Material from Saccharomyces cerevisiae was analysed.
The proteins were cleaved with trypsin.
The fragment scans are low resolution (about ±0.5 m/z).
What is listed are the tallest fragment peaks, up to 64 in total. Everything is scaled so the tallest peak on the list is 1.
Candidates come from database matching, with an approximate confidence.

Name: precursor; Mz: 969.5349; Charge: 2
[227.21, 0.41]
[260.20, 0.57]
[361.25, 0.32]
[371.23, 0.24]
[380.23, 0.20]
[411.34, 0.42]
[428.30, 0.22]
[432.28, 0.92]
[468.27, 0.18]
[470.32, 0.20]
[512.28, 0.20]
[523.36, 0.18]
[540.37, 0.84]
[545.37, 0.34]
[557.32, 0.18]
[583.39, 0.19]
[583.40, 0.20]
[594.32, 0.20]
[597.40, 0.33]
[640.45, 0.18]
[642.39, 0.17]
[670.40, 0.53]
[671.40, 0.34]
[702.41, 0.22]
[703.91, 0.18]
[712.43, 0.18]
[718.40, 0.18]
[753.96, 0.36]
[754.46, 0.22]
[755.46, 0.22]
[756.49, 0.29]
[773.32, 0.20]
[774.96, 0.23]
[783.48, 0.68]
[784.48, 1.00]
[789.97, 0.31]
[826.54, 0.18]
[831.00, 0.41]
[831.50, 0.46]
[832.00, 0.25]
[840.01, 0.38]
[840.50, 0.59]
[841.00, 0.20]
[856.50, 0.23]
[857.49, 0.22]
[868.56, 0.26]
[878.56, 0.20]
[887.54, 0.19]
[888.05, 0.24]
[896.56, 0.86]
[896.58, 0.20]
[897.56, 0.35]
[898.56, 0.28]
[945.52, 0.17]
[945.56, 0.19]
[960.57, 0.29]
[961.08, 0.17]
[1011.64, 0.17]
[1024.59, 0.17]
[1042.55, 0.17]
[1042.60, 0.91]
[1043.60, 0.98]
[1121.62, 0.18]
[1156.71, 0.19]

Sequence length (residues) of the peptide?
Peptide length = 17 residues.

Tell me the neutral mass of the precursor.
The m/z less the proton mass (1.00728), all multiplied by 2, is 1937.055 Da.

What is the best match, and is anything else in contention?
ILIAEGWIPRDELATLQ
Confidence: 99%

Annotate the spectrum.
227.21 b2 | 260.20 y2 | 361.25 y3 | 411.34 b4 | 432.28 y4 | 540.37 b5 | 545.37 y5 | 597.40 b6 | 753.96 b13^2 | 755.46 a7 | 783.48 b7 | 840.01 b15^2 | 856.50 y15^2 | 868.56 a8 | 878.56 b8-18 | 896.56 b8 | 945.56 y8 | 960.57 precursor-18^2 | 1024.59 y9-18 | 1042.60 y9

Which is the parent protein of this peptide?
V-type proton ATPase subunit a, vacuolar isoform (VPH1, P32563), residues 334 to 350.

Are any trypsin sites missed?
1, after R10.

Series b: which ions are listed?
b2, b4, b5, b6, b7, b8, b13 and b15.

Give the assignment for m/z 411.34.
Assignment for m/z 411.34: b4, i.e. the first 4 residues (ILIA), charge 1+.